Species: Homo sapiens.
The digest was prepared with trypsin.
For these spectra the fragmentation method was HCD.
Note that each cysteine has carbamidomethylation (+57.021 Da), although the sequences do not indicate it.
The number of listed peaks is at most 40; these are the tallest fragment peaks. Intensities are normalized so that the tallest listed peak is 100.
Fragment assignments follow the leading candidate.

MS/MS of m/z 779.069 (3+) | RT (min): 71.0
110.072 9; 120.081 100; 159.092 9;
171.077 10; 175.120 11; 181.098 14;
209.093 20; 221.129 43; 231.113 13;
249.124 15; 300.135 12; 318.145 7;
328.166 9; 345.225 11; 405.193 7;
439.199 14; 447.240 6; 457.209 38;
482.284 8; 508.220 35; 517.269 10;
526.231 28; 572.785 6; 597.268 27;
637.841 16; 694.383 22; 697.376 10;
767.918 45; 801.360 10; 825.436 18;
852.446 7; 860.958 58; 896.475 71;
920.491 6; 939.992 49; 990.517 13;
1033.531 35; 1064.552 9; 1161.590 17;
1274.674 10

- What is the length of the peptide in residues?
  20 amino acid residues.

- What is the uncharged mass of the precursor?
  That works out to 2334.185 Da: (m/z − 1.00728) × 3.

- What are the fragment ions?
  175.120 → y1 +R
345.225 → y3 +GL
482.284 → y4 +H
697.376 → y6 +NT
825.436 → y7 +Q
896.475 → y8 +A
1033.531 → y9 +H
517.269 → y9^2
1161.590 → y10 +Q
1274.674 → y11 +L
637.841 → y11^2
694.383 → y12^2 +L
767.918 → y13^2 +F
860.958 → y14^2 +W
939.992 → y16^2 +SA
990.517 → y17^2 +T
209.093 → b2 +[Gln->pyro-Glu]-QP
457.209 → b4 +FT
801.360 → b7 +SAW
572.785 → y10-NH3^2
852.446 → y14-NH3^2
439.199 → b4-H2O
526.231 → b5-H2O
597.268 → b6-H2O
181.098 → a2
328.166 → a3
221.129 → internal FT-CO
231.113 → internal FT-H2O
249.124 → internal FT
405.193 → internal AWF
447.240 → internal WFL
110.072 → immonium H
120.081 → immonium F
159.092 → immonium W

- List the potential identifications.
  [Gln->pyro-Glu]-QPFTSAWFLLQHAQNTHGLR - confident

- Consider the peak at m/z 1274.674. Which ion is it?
  m/z 1274.674 is identified as y11, representing the last 11 residues (LQHAQNTHGLR), charge 1+.

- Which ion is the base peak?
  It is immonium F at m/z 120.081: the immonium ion of phenylalanine.